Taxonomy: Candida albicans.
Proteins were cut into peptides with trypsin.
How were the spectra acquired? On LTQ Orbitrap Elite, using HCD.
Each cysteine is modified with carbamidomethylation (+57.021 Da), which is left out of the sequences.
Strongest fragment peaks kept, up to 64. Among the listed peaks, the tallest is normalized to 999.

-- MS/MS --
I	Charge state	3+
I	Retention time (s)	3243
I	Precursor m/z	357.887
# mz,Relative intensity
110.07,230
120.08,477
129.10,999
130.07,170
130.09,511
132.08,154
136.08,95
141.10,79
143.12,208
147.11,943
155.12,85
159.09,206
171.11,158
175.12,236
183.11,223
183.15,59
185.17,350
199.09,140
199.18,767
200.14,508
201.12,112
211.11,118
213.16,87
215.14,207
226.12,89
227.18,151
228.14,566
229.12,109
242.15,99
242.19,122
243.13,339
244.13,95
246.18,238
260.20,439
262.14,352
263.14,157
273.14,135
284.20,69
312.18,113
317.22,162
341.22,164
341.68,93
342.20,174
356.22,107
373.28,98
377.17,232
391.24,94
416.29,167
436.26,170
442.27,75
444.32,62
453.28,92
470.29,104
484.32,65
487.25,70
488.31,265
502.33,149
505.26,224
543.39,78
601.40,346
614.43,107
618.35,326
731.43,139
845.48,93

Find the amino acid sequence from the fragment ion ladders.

The precursor m/z of 357.887 at charge 3+ translates to a neutral mass of 1070.639 Da.

y ladder, read from the C-terminal end, beginning with water plus a proton (19.018):
y1 147.11: +128.09 = K
y2 262.14: +115.03 = D
y3 377.17: +115.03 = D
y4 505.26: +128.09 = K
y5 618.35: +113.09 = L/I
y6 731.43: +113.08 = L/I
y7 845.48: +114.05 = N
Gap from the last y ion to MH+: 226.17 = maybe L/I + L/I

The b series is read from the N-terminus and starts from a proton (1.007):
b2 227.18: +226.17 = maybe L/I + L/I
b3 341.22: +114.04 = N

Result: <gap 226.17>NLLKDDK, incomplete where a mass is shown. Each L may be isoleucine.

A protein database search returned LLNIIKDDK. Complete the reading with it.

The gap of 226.17 is LL, calculated 226.168.
Its calculated mass is 1070.634 Da, and the precursor gives 1070.639.

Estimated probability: 0.99
Explained peaks:
mz,ion
129.10,y1-H2O
130.09,y1-NH3
147.11,y1
199.18,a2
227.18,b2
244.13,y2-H2O
262.14,y2
341.22,b3
377.17,y3
487.25,y4-H2O
505.26,y4
618.35,y5
731.43,y6
845.48,y7